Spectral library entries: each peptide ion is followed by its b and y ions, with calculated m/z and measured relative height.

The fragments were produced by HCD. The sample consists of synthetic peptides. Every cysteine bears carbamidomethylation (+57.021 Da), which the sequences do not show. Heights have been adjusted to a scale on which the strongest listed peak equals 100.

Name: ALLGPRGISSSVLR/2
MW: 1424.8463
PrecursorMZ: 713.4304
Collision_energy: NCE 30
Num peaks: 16
175.119 100 y1
185.128 42 b2
288.203 11 y2
298.213 5 b3
355.234 5 b4
561.336 6 y5
564.828 6 y11++
569.833 5 b12++
608.388 7 b6
621.370 6 y12++
648.367 21 y6
761.452 5 y7
818.473 26 y8
1039.589 24 b11
1138.658 42 b12
1251.742 48 b13

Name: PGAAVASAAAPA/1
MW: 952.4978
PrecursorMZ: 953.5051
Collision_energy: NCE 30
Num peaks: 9
187.108 12 y2
226.119 32 b3
297.156 100 b4
396.224 99 b5
467.261 93 b6
554.293 16 b7
625.330 28 b8
696.367 58 b9
767.405 37 b10

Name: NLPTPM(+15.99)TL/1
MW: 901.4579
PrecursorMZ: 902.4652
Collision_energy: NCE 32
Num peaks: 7
228.134 4 b2
325.187 4 b3
380.185 4 y3
477.238 100 y4
578.285 5 y5
675.338 28 y6
788.422 2 y7

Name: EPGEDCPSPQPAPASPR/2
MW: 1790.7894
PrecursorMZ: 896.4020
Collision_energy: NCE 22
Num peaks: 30
175.119 2 y1
272.172 36 y2
359.204 25 y3
413.167 2 b4
430.241 3 y4
460.751 2 y9++
527.294 100 y5
528.194 6 b5
552.793 8 y11++
598.331 5 y6
632.809 13 y12++
688.224 12 b6
690.322 4 y13++
695.383 94 y7
754.844 1 y14++
783.354 15 y15++
823.442 3 y8
831.881 7 y16++
872.309 7 b8
920.495 50 y9
969.362 2 b9
1007.527 6 y10
1097.420 9 b10
1104.580 56 y11
1264.610 11 y12
1265.510 10 b12
1379.637 6 y13
1433.600 1 b14
1520.632 2 b15
1565.701 1 y15

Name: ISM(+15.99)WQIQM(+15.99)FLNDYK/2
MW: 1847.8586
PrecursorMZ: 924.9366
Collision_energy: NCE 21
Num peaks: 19
147.113 22 y1
310.176 33 y2
348.159 22 b3
425.203 33 y3
534.238 22 b4
539.246 56 y4
652.330 22 y5
662.297 44 b5
775.381 56 b6
799.398 33 y6
824.879 56 y12++
868.395 33 y13++
903.439 33 b7
946.434 56 y7
1074.492 100 y8
1187.577 56 y9
1310.627 22 b10
1315.635 33 y10
1501.714 22 y11

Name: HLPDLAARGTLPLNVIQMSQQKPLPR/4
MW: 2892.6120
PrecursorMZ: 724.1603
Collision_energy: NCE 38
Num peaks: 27
175.119 9 y1
251.150 100 b2
272.172 14 y2
385.256 2 y3
463.230 2 b4
477.280 4 y8++
482.309 46 y4
516.783 3 b10++
542.800 2 y9++
551.315 1 y14+++
573.325 16 b11++
606.830 2 y10++
610.404 8 y5
621.851 2 b12++
647.351 2 b6
678.393 7 b13++
735.415 18 b14++
738.462 13 y6
784.949 5 b15++
849.479 3 y23+++
866.521 10 y7
953.553 27 y8
1084.593 24 y9
1145.643 3 b11
1212.652 33 y10
1325.736 14 y11
1538.847 2 y13

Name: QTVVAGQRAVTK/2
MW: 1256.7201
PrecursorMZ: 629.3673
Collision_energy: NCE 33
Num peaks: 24
147.113 12 y1
230.114 30 b2
248.160 25 y2
329.182 17 b3
347.229 2 y3
380.227 1 y7++
415.746 7 y8++
418.266 3 y4
428.250 6 b4
456.257 2 b9++
465.280 10 y9++
499.287 1 b5
514.814 11 y10++
556.309 9 b6
565.338 8 y11++
574.367 6 y5
759.447 57 y7
830.484 100 y8
840.469 2 b8
929.553 78 y9
1010.574 13 b10
1028.621 51 y10
1111.622 7 b11
1129.669 11 y11

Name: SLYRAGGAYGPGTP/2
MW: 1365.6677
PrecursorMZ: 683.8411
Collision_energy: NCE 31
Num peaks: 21
116.071 45 y1
201.123 2 b2
217.118 8 y2
353.188 14 b7++
371.193 7 y4
428.214 2 y5
498.749 5 b10++
520.288 6 b4
547.275 5 b11++
575.786 5 b12++
583.783 2 y12++
591.325 2 b5
626.309 10 b13++
648.346 6 b6
705.368 3 b7
776.405 23 b8
939.468 49 b9
996.490 100 b10
1150.564 16 b12
1166.559 4 y12
1251.612 32 b13

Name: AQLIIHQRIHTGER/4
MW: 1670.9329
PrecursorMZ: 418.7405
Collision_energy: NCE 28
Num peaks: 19
175.119 7 y1
200.103 32 b2
231.619 1 y4++
300.148 2 y5++
313.187 3 b3
361.183 5 y3
378.536 39 y9+++
416.230 47 y10+++
434.741 7 y7++
453.925 35 y11+++
462.231 8 y4
491.620 100 y12+++
498.770 38 y8++
534.306 3 y13+++
567.300 73 y9++
599.290 3 y5
623.842 76 y10++
680.384 17 y11++
736.926 1 y12++